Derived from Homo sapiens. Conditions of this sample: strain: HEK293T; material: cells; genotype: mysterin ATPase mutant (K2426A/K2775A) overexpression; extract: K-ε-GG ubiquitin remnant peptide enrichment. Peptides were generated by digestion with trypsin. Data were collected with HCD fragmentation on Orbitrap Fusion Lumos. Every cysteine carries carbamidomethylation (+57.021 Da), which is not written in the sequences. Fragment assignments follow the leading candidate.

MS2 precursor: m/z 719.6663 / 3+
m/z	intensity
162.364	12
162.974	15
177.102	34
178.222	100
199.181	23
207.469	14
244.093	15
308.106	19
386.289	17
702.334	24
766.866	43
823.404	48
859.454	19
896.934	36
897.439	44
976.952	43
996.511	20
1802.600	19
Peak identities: 702.33 -> y11 2+ | 766.87 -> y12 2+ | 823.40 -> y13 2+ | 896.93 -> y14 2+ | 976.95 -> y15 2+ | 177.10 -> a2 | 308.11 -> int. FC | 897.44 -> y14 2+ isotope
Best match: GFCFLEYEDHK[+114.0429]TAAQAR [high]
Modifications: a diglycine remnant of ubiquitin on K11; Theoretical neutral mass: 2155.9745 Da; Mass error: +1.2 ppm; Matched intensity: 53%; Precursor neutral mass: 2155.977 Da; Stretches of unproven order: G1-F2, Y7-R17